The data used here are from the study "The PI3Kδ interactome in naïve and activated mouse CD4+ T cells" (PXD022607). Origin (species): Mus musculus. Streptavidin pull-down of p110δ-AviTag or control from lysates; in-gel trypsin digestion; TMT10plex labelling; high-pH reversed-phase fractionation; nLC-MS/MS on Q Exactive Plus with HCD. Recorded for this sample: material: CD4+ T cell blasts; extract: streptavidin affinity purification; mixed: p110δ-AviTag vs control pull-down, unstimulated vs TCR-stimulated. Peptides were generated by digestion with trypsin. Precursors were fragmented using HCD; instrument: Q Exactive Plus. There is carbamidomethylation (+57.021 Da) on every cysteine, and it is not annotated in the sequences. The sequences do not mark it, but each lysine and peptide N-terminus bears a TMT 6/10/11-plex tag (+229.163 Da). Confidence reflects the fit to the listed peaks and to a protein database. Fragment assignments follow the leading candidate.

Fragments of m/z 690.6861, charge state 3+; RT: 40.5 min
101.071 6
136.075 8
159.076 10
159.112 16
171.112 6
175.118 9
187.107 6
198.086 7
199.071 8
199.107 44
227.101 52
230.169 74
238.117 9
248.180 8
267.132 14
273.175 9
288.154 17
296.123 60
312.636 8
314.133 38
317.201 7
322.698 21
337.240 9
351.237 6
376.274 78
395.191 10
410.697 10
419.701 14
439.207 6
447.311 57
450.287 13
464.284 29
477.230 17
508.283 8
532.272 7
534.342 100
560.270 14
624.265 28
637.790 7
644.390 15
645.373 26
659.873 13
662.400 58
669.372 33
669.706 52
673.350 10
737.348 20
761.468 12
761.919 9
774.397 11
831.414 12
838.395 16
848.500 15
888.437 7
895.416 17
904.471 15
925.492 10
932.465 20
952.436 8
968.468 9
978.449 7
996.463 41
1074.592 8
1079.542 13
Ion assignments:
mz,ion
376.274,y1+ +K
447.311,y2+ +A
534.342,y3+ +S
662.400,y4+ +Q
761.468,y5+ +V
848.500,y6+ +S
1074.592,y8+ +PE
317.201,b1+ +S
477.230,b2+ +C
624.265,b3+ +M(ox)
737.348,b4+ +L
838.395,b5+ +T
895.416,b6+ +G
996.463,b7+ +T
644.390,y4-H2O+
645.373,y4-NH3+
322.698,y4-H2O++
560.270,b3-CH4SO+
673.350,b4-CH4SO+
774.397,b5-CH4SO+
831.414,b6-CH4SO+
932.465,b7-CH4SO+
978.449,b7-H2O+
968.468,a7+
159.076,internal TG
159.112,internal SV-CO
171.112,internal TP-CO
187.107,internal SV
199.107,internal TP
227.101,internal PE
296.123,internal PES-H2O
314.133,internal PES
101.071,imm(Q)
230.169,cleaved tag
Candidates, best first:
1. SCM(ox)LTGTPESVQSAK	0.99
PTMs: oxidation on M3
Chemical formula: C80[13C]8H150N20[15N]2O30S2
Theoretical neutral mass: 2069.0539 Da
Precursor mass error: -8.4 ppm
Backbone bonds with an ion: 13 of 14
Organism: Mus musculus
Observed mass: 2069.036 Da
Stretches of unproven order: P8-E9